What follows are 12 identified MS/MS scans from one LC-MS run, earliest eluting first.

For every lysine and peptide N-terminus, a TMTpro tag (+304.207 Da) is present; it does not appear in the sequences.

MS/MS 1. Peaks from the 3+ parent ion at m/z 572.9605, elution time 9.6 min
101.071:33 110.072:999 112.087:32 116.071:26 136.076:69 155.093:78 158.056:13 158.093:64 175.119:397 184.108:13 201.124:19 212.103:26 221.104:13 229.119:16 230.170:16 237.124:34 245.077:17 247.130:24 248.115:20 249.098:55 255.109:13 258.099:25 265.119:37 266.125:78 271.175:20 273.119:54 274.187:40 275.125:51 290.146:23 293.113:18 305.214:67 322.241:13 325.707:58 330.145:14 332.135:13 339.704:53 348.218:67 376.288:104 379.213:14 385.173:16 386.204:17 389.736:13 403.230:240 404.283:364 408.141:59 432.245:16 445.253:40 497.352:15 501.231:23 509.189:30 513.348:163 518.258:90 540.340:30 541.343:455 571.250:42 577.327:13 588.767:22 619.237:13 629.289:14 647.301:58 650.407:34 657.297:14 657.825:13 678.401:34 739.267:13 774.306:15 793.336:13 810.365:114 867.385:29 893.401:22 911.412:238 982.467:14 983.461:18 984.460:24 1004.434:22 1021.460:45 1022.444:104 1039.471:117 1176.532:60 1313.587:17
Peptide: VHHQTYEDIDR, 0.99
Annotated peaks: 110.072: immonium H; 541.343: b2; 175.119: y1; 404.283: b1; 403.230: y3; 911.412: y7; 513.348: a2; 1039.471: y8; 810.365: y6; 1022.444: y8-NH3; 376.288: a1; 518.258: y4; 266.125: internal-HQ; 136.076: immonium Y; 305.214: whole tag; 158.093: y1-NH3; 1176.532: y9; 408.141: internal-YED; 647.301: y5; 273.119: y2-NH3; 339.704: b3(2+); 275.125: internal-HH; 1021.460: y8-H2O; 445.253: b5-H2O(2+); 265.119: internal-TY; 237.124: internal-TY-CO; 650.407: a3; 678.401: b3; 101.071: immonium Q; 112.087: immonium R-NH3; 509.189: internal-TYED; 247.130: internal-HH-CO; 290.146: y2; 501.231: y4-NH3; 588.767: y9(2+); 893.401: y7-H2O; 271.175: b2(2+); 201.124: internal-DI-CO; 293.113: internal-YE; 386.204: y3-NH3; 1313.587: y10; 245.077: internal-ED; 229.119: internal-DI; 629.289: y5-H2O; 657.297: y10(2+); 793.336: y6-NH3; 657.825: b8(2+)

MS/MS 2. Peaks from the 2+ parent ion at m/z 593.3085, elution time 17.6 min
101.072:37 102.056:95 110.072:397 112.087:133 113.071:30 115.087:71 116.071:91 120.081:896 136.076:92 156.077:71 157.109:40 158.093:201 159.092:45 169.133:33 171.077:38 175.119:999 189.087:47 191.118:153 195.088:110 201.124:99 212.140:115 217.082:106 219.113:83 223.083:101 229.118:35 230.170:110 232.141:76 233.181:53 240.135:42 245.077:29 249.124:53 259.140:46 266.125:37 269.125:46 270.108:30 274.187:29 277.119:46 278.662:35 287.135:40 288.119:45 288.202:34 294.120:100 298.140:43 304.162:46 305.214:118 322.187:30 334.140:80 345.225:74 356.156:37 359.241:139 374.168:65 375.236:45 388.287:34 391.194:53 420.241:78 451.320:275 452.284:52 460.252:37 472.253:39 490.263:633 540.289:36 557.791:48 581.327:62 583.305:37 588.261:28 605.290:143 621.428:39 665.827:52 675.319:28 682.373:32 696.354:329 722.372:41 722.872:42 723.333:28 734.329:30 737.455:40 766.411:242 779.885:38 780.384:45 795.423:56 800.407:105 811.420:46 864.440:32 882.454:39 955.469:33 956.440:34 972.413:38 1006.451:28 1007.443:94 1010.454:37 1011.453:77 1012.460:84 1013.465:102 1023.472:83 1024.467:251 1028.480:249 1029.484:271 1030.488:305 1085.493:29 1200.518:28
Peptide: FEDVSER, 0.99
Annotated peaks: 175.119: y1; 120.081: immonium F; 490.263: y4; 696.354: b3; 158.093: y1-NH3; 605.290: y5; 112.087: immonium R-NH3; 305.214: whole tag; 102.056: immonium E; 374.168: y3-NH3; 581.327: b2; 795.423: b4; 391.194: y3; 452.284: b1; 304.162: y2; 157.109: y1-H2O; 287.135: y2-NH3; 882.454: b5; 472.253: y4-H2O; 864.440: b5-H2O; 734.329: y6; 588.261: y5-NH3

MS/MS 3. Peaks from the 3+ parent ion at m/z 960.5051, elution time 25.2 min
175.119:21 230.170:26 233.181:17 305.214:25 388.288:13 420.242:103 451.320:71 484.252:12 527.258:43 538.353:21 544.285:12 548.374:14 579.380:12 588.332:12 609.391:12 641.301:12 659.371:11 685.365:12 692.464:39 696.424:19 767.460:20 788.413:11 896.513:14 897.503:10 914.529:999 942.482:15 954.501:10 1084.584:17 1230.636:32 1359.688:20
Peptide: DPAAETESKEESTEASASK, 0.99
Annotated peaks: 420.242: b1; 451.320: y1; 1230.636: y18(2+); 305.214: whole tag; 538.353: y2; 767.460: y5; 696.424: y4; 1084.584: y8; 609.391: y3; 588.332: b3; 659.371: b4; 788.413: b5; 954.501: precursor-H2O(3+)

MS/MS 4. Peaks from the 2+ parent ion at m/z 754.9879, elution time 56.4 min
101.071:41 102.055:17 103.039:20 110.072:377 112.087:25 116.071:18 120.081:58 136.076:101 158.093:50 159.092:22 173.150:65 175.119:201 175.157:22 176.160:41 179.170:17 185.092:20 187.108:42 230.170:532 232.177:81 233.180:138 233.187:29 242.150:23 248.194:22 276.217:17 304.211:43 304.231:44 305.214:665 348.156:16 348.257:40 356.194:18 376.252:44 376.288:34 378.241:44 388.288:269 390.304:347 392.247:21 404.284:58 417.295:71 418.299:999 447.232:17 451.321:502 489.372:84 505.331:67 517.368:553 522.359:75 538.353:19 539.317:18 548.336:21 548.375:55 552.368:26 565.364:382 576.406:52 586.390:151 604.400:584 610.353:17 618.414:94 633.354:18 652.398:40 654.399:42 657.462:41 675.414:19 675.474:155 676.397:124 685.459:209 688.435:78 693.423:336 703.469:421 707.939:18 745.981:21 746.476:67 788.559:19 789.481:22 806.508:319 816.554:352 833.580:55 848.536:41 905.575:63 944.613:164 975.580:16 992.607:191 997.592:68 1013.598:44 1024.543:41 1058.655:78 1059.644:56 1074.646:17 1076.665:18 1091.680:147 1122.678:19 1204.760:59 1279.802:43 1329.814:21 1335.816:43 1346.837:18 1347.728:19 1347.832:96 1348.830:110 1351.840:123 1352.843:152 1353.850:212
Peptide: LVSVLQNK, 0.99
Annotated peaks: 418.299: b1; 305.214: whole tag; 604.400: b3; 517.368: b2; 451.321: y1; 703.469: b4; 565.364: y2; 816.554: b5; 390.304: a1; 693.423: y3; 806.508: y4; 685.459: b4-H2O; 992.607: y6; 944.613: b6; 675.474: a4; 586.390: b3-H2O; 1091.680: y7; 676.397: y3-NH3; 489.372: a2; 1058.655: b7; 746.476: precursor-NH3(2+); 905.575: y5; 576.406: a3; 187.108: internal-VS; 101.071: immonium Q; 242.150: internal-LQ; 789.481: y4-NH3; 548.336: y2-NH3; 745.981: precursor-H2O(2+); 788.559: a5; 675.414: y3-H2O; 356.194: internal-LQN; 1074.646: y7-NH3; 975.580: y6-NH3

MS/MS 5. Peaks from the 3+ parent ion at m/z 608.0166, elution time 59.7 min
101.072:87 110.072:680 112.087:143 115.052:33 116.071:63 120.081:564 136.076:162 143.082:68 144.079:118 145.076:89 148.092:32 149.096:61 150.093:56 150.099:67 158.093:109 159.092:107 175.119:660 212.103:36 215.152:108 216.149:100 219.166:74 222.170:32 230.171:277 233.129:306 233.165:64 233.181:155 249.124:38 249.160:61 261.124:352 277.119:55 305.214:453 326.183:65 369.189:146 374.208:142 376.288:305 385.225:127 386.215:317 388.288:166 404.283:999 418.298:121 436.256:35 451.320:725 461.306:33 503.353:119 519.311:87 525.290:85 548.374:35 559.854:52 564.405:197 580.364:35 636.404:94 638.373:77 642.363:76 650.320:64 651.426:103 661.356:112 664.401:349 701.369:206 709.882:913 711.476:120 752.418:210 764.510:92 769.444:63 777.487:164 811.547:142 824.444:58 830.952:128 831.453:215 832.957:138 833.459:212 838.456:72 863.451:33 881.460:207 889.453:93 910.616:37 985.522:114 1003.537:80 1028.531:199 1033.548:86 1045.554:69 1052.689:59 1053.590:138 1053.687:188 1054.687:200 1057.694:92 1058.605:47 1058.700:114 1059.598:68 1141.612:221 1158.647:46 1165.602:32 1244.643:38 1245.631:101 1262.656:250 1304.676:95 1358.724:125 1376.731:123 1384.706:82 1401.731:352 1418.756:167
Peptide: VPYLFENLRPNR, 0.99
Annotated peaks: 404.283: b1; 709.882: y11(2+); 175.119: y1; 120.081: immonium F; 305.214: whole tag; 1401.731: y11-NH3; 261.124: internal-PY; 664.401: b3; 386.215: y3; 233.129: internal-PY-CO; 376.288: a1; 1141.612: y9-NH3; 752.418: y6-NH3; 881.460: y7-NH3; 701.369: y11-NH3(2+); 1028.531: y8-NH3; 1418.756: y11; 777.487: b4; 136.076: immonium Y; 369.189: y3-NH3; 112.087: immonium R-NH3; 374.208: internal-PYL; 1053.590: b6; 385.225: y6(2+); 661.356: y10(2+); 158.093: y1-NH3; 1304.676: y10-NH3; 636.404: a3; 525.290: y4-NH3; 638.373: y5-NH3; 1045.554: y8; 650.320: internal-PYLFE; 769.444: y6; 277.119: internal-FE; 1158.647: y9; 249.124: internal-FE-CO; 212.103: internal-PN

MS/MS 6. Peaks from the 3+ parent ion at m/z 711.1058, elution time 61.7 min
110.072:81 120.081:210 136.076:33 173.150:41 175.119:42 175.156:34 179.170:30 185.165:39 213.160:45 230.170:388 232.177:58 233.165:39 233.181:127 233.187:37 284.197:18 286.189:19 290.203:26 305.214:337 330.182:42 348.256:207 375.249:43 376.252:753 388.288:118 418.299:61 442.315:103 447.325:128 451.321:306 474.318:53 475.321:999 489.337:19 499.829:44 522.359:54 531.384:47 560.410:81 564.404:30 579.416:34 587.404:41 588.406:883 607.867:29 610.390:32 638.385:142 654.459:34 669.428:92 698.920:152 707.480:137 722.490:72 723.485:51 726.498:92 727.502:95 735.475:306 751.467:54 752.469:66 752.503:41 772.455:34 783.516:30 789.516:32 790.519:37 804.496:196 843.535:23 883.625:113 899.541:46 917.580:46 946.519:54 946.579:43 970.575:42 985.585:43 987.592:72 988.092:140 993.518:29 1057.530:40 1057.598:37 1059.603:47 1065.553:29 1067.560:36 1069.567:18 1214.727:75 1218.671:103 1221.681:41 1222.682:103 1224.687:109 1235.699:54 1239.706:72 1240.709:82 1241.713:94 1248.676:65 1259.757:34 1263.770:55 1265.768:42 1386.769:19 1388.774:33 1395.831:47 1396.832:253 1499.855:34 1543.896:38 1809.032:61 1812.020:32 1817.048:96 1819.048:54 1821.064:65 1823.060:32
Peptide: ETRIISEDKK, 0.90
Annotated peaks: 305.214: whole tag; 451.321: y1; 804.496: b4; 883.625: y2; 442.315: y2(2+); 1214.727: y5; 1248.676: b8; 917.580: b5; 499.829: y3(2+); 607.867: y5(2+)

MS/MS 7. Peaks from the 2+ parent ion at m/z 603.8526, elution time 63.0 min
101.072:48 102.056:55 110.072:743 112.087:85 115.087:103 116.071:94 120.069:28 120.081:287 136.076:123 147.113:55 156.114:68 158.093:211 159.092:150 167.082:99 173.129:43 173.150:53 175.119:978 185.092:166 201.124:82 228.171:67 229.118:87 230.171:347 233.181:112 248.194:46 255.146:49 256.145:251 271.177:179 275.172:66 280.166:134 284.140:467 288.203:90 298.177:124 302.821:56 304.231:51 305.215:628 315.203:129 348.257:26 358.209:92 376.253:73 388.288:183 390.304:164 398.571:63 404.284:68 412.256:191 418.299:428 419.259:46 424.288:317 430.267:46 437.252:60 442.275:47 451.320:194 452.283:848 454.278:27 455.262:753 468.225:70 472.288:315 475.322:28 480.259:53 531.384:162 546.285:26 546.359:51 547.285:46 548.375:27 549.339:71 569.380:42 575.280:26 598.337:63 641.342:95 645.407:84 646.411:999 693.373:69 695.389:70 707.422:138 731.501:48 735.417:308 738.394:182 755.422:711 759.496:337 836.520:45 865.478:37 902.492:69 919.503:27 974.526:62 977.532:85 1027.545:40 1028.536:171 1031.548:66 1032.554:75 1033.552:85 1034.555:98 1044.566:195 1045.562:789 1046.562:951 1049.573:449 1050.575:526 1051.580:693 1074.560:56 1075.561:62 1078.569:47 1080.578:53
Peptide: FPWPSLR, 0.95
Annotated peaks: 175.119: y1; 452.283: b1; 455.262: y4-NH3; 755.422: y6; 305.215: whole tag; 424.288: a1; 472.288: y4; 735.417: b3; 120.081: immonium F; 158.093: y1-NH3; 738.394: y6-NH3; 271.177: y2-NH3; 159.092: immonium W; 707.422: a3; 280.166: internal-PSL-H2O; 298.177: internal-PSL; 641.342: y5-NH3; 358.209: y3-NH3; 288.203: y2; 112.087: immonium R-NH3; 549.339: b2; 468.225: internal-PWPS; 919.503: b5; 454.278: y4-H2O

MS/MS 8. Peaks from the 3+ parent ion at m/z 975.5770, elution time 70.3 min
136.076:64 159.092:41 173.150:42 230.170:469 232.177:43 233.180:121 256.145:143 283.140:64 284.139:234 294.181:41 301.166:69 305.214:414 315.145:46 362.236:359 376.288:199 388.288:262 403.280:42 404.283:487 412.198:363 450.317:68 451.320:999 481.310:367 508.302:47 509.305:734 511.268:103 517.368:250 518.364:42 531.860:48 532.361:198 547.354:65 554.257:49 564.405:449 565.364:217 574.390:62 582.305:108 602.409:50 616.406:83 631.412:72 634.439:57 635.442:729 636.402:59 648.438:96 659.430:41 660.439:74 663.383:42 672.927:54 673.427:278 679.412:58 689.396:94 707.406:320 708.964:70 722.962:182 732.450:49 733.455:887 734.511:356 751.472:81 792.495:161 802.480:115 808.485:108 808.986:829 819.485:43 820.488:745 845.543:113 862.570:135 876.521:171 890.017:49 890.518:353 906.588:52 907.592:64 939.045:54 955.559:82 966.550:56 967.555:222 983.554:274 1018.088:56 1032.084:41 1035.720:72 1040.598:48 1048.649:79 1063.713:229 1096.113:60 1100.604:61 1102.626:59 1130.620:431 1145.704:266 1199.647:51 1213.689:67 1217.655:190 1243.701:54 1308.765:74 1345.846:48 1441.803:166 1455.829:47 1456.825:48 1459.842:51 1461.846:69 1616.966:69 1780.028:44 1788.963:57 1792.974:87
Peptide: VIGGKPANVGDYPWQVAIK, 0.99
Annotated peaks: 451.320: y1; 808.986: b11(2+); 635.442: y3; 404.283: b1; 564.405: y2; 305.214: whole tag; 412.198: internal-PWQ; 734.511: y4; 890.518: b12(2+); 673.427: b8(2+); 1145.704: y7; 517.368: b2; 284.139: internal-PW; 1063.713: b5; 376.288: a1; 532.361: b5(2+); 722.962: b9(2+); 256.145: internal-PW-CO; 862.570: y5; 845.543: y5-NH3; 582.305: internal-PWQVA; 511.268: internal-PWQV; 616.406: b7(2+); 751.472: b10(2+); 1048.649: y6; 1308.765: y8; 660.439: internal-IGGK; 1035.720: a5; 631.412: b4; 1616.966: b11; 547.354: internal-GGK; 283.140: internal-PAN; 136.076: immonium Y; 574.390: b3; 1096.113: b15(2+); 939.045: b13(2+); 554.257: internal-PANVGD; 1345.846: b8; 315.145: internal-WQ; 1780.028: b12; 159.092: immonium W; 1032.084: b14(2+)
Likely also present: GFPTIYFSPANK, charge 2, m/z 975.56; its peaks: 509.305: b2; 565.364: y2; 636.402: y3; 707.406: b4; 733.455: y4; 820.488: b5; 967.555: y6; 983.554: b6; 1130.620: b7; 1217.655: b8; 1243.701: y8; 1441.803: y10

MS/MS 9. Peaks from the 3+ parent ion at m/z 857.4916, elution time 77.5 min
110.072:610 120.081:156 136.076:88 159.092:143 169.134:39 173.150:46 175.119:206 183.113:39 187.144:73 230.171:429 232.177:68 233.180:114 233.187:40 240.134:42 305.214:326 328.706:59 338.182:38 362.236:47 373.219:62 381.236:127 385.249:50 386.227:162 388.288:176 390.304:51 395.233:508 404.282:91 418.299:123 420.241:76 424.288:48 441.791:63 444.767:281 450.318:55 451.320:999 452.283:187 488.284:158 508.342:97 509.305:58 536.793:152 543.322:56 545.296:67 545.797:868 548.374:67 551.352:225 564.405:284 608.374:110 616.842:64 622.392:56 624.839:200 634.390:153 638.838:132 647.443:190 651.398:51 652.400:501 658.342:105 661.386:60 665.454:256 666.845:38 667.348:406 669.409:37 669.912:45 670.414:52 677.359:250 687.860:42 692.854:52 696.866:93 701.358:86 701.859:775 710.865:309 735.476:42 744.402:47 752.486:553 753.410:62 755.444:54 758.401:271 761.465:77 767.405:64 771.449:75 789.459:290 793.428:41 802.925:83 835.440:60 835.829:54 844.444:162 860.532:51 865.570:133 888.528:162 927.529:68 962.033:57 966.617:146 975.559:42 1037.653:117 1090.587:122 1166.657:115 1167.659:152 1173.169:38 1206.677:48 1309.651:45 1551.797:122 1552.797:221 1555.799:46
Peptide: FVTHVSDWGSLATISTIK, 0.99
Annotated peaks: 451.320: y1; 545.797: b7(2+); 701.859: b10-H2O(2+); 110.072: immonium H; 752.486: y4; 395.233: b4(2+); 652.400: b3; 667.348: b9(2+); 305.214: whole tag; 710.865: b10(2+); 789.459: b4; 564.405: y2; 444.767: b5(2+); 758.401: b11-H2O(2+); 665.454: y3; 551.352: b2; 647.443: y3-H2O; 452.283: b1; 386.227: b4-H2O(2+); 888.528: b5; 844.444: b13-H2O(2+); 488.284: b6(2+); 120.081: immonium F; 634.390: b3-H2O; 536.793: b7-H2O(2+); 966.617: y6; 159.092: immonium W; 865.570: y5; 638.838: b8(2+); 1090.587: b7; 1037.653: y7; 658.342: b9-H2O(2+); 802.925: b12(2+); 761.465: a4; 771.449: b4-H2O; 767.405: b11(2+); 860.532: a5; 424.288: a1; 975.559: b6; 338.182: internal-VTH

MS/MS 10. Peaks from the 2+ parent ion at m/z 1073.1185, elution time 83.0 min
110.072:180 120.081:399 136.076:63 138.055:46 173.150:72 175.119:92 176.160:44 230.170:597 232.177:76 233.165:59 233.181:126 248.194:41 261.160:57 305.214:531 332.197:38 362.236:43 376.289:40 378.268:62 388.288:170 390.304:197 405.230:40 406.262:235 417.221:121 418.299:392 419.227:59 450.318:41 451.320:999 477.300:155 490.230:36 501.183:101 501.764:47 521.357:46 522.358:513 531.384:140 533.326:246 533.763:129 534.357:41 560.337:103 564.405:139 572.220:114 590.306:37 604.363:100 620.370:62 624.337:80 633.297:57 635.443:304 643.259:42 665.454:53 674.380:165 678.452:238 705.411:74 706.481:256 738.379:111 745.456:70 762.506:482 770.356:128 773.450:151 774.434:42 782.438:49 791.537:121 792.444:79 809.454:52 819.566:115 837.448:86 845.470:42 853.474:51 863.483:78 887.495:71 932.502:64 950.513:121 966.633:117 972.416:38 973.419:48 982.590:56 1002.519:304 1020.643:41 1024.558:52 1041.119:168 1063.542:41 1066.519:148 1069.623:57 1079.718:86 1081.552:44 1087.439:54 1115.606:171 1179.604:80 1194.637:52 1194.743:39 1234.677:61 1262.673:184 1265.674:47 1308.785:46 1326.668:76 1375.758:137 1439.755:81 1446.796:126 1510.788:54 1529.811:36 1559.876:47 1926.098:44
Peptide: TAM(ox)NVNDLFLAIAK, 0.99
Annotated peaks: 451.320: y1; 305.214: whole tag; 522.358: y2; 120.081: immonium F; 1002.519: b7-CH4SO; 635.443: y3; 706.481: y4; 406.262: b1; 1262.673: b9-CH4SO; 1115.606: b8-CH4SO; 1041.119: precursor-CH4SO(2+); 674.380: b4-CH4SO; 477.300: b2; 773.450: b5-CH4SO; 1066.519: b7; 1375.758: b10-CH4SO; 1446.796: b11-CH4SO; 966.633: y6; 819.566: y5; 738.379: b4; 560.337: b3-CH4SO; 837.448: b5; 1079.718: y7; 1439.755: b10; 624.337: b3; 1179.604: b8; 1326.668: b9; 887.495: b6-CH4SO; 378.268: a1; 1510.788: b11; 809.454: a5; 1559.876: b12-CH4SO; 1308.785: y9; 1194.743: y8; 332.197: internal-FLA; 490.230: internal-NDLF
Likely also present: IDATSASMLASKFDVSGYPTIK, charge 3, m/z 1072.27; its peaks: 533.326: b2; 564.405: y2; 604.363: b3; 665.454: y3; 705.411: b4; 762.506: y4; 792.444: b5; 863.483: b6; 950.513: b7; 982.590: y6; 1069.623: y7; 1081.552: b8; 1194.637: b9; 1265.674: b10

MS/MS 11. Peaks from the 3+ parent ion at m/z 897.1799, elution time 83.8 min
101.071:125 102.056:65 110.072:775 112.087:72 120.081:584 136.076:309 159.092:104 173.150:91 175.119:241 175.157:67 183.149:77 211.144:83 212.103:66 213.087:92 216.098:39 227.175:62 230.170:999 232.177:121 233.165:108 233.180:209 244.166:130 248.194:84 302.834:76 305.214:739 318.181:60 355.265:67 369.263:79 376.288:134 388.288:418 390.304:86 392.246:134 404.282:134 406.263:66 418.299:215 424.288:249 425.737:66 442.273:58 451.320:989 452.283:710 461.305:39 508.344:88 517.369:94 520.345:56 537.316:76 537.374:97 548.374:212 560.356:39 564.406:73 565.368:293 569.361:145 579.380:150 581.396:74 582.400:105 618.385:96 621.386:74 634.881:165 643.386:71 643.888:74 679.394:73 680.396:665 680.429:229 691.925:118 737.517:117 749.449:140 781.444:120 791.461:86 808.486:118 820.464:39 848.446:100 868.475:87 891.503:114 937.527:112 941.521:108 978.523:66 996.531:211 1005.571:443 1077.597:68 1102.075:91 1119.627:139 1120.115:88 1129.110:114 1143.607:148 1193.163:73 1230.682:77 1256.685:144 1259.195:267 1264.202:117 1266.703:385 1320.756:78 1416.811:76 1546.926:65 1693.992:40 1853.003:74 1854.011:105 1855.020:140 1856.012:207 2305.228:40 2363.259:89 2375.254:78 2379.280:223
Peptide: FIDTSQFILNRLEQTQK, 0.99
Annotated peaks: 451.320: y1; 305.214: whole tag; 452.283: b1; 680.396: b3; 120.081: immonium F; 565.368: b2; 424.288: a1; 680.429: y3; 996.531: b6; 579.380: y2; 1143.607: b7; 1256.685: b8; 1119.627: y16(2+); 101.071: immonium Q; 781.444: b4; 808.486: y4; 891.503: precursor-NH3(3+); 937.527: y5; 941.521: b13(2+); 537.374: a2; 1120.115: b16(2+); 868.475: b5; 791.461: y4-NH3; 1320.756: y8; 1416.811: y9-NH3; 112.087: immonium R-NH3; 978.523: b6-H2O; 102.056: immonium E; 1546.926: y10; 1693.992: y11; 820.464: b11(2+)

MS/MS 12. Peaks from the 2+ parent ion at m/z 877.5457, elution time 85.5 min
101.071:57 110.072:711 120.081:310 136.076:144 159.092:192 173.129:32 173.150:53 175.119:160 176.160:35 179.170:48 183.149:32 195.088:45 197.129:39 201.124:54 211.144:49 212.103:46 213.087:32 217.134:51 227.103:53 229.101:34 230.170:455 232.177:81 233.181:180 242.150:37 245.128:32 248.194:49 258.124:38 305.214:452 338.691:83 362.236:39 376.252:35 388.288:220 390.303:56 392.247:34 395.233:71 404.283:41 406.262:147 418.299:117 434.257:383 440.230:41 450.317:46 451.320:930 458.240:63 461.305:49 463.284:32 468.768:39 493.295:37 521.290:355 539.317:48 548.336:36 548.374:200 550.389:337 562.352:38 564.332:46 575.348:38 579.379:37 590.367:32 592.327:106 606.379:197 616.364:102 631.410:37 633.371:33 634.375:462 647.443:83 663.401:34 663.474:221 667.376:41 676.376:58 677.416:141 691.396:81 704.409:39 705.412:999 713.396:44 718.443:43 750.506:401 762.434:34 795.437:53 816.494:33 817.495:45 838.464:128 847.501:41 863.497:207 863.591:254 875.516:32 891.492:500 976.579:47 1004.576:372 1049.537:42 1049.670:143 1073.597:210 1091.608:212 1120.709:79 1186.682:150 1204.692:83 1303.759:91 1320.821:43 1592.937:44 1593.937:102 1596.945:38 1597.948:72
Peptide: ESLAWLSLVK, 0.99
Annotated peaks: 705.412: b4; 451.320: y1; 891.492: b5; 634.375: b3; 305.214: whole tag; 750.506: y4; 434.257: b1; 1004.576: b6; 521.290: b2; 550.389: y2; 863.591: y5; 663.474: y3; 1091.608: b7; 1073.597: b7-H2O; 863.497: a5; 606.379: a3; 159.092: immonium W; 1186.682: b8-H2O; 406.262: a1; 1049.670: y6; 677.416: a4; 616.364: b3-H2O; 1303.759: b9; 1204.692: b8; 1120.709: y7; 458.240: internal-SLAW; 201.124: internal-SL; 976.579: a6; 1320.821: y9; 258.124: internal-AW; 493.295: a2; 173.129: internal-SL-CO

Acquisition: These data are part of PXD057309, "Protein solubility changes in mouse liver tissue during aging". The biological source of the sample is Mus musculus. The study examines how protein solubility changes in mouse liver with age, profiling soluble and insoluble (insolubilome) protein fractions. Liver tissue fractions from mice of different ages were TMT 18-plex labelled, pooled and fractionated, so each run holds all conditions. Sample conditions: run type: fraction series; material: liver; fraction: 15. The peptides result from digestion with trypsin. Fragmentation was carried out by HCD, with Orbitrap Exploris 480 as the instrument.